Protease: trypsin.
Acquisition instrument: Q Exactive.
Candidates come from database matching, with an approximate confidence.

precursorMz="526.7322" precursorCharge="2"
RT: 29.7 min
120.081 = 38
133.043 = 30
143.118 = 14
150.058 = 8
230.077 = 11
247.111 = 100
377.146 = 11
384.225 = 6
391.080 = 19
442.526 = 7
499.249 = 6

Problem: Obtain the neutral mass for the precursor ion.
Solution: 1051.450 Da = 2 × (m/z − 1.00728).

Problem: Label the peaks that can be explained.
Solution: 150.058 [y1 +M]; 247.111 [y2 +P]; 384.225 [b4]; 499.249 [b5 +D]; 230.077 [internal-ND]; 377.146 [internal-NDF]; 120.081 [immonium F]; 133.043 [immonium C(cam)]

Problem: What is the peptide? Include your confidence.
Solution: VGINDFC[Carbamidomethyl]PM - 0.99

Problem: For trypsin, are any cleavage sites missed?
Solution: No missed cleavages.